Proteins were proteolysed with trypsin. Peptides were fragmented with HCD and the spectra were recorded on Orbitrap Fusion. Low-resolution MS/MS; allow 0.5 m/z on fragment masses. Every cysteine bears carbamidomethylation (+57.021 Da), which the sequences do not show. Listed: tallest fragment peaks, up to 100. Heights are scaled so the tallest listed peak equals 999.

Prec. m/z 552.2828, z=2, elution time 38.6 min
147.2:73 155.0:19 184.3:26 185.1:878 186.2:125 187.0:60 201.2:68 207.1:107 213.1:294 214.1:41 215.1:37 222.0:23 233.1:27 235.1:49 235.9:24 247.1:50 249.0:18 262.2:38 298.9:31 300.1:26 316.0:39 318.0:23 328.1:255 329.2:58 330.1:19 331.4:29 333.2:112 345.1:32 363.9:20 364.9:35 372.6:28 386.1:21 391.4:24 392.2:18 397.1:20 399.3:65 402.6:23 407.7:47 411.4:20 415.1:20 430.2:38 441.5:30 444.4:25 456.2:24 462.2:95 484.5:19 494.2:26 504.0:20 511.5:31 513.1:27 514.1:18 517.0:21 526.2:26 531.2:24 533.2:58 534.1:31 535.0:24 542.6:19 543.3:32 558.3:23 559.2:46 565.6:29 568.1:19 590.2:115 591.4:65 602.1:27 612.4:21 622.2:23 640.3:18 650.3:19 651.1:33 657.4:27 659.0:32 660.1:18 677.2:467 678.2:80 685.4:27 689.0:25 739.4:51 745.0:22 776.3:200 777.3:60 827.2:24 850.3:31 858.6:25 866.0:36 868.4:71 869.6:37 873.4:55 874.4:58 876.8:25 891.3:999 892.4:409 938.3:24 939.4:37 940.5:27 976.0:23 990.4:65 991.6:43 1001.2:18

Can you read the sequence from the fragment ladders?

Charge 2+ and m/z 552.2828 put the neutral mass of the precursor at 1102.551 Da.

The y ions, taken from the C-terminus, build up from water plus a proton (19.018):
y1 147.2: +128.2 = K/Q
y2 262.2: +115.0 = D
y3 333.2: +71.0 = A
y4 462.2: +129.0 = E
y5 533.2: +71.0 = A
y6 590.2: +57.0 = G
y7 677.2: +87.0 = S
y8 776.3: +99.1 = V
y9 891.3: +115.0 = D
y10 990.4: +99.1 = V
Subtracting the last y ion from MH+: 113.2 = L/I

b ions in order from the N-terminus, measured from a proton (1.007):
b2 213.1: +212.1 = maybe D + P, or L/I + V; order not shown
b3 328.1: +115.0 = D

Match = LVDVSGAEADK, mass (calc.) = 1102.551 Da. Note that the steps do not separate L from I or K from Q.

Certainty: almost certain, 99%
Identified fragments: 147.2 -> y1; 185.1 -> a2; 213.1 -> b2; 262.2 -> y2; 328.1 -> b3; 333.2 -> y3; 462.2 -> y4; 533.2 -> y5; 590.2 -> y6; 677.2 -> y7; 678.2 -> y7 isotope; 776.3 -> y8; 777.3 -> y8 isotope; 874.4 -> y9-NH3; 891.3 -> y9; 892.4 -> y9 isotope; 939.4 -> b10-H2O; 940.5 -> b10-H2O isotope; 990.4 -> y10